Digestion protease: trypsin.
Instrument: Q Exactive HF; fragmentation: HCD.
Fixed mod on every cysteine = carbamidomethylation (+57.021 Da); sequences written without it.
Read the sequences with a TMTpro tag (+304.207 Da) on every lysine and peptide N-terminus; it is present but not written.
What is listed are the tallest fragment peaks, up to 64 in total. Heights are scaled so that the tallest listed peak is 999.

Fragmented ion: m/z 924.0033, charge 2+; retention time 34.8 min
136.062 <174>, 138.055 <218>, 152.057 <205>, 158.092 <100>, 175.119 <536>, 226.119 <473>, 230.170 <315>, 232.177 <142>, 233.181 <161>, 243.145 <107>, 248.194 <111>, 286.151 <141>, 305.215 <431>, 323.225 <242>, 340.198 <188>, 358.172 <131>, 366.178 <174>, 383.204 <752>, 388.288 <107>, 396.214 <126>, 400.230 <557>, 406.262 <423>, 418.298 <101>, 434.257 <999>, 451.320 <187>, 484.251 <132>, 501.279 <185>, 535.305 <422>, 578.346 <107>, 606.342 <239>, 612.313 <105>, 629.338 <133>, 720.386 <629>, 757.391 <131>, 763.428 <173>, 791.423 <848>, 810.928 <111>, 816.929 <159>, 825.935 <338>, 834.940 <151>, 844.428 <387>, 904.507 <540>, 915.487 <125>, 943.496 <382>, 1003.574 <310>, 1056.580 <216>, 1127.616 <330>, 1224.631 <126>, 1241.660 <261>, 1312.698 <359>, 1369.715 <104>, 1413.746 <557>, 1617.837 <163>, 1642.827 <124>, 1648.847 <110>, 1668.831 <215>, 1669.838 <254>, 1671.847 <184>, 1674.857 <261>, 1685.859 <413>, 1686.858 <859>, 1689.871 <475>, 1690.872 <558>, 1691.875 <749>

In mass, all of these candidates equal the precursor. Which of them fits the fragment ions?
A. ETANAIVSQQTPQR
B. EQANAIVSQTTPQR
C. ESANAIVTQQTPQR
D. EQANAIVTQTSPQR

Chosen: A (ETANAIVSQQTPQR).

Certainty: 99%
Identified fragments: b1 (434.26), b5 (791.42), y3-NH3 (383.20), b4 (720.39), y3 (400.23), y13 (1413.75), b6 (904.51), y1 (175.12), int. PQ (226.12), intact tag (305.22), a1 (406.26), b2 (535.31), y7 (844.43), y8 (943.50), y12 (1312.70), y10 (1127.62), b7 (1003.57), y11 (1241.66), b3 (606.34), y9 (1056.58), y4 (501.28), a5 (763.43), y2-NH3 (286.15), y5 (629.34), y4-NH3 (484.25), int. QQT (358.17), y6 (757.39), y11-NH3 (1224.63), prec-NH3++ (915.49), a3 (578.35), y5-NH3 (612.31), y1-NH3 (158.09)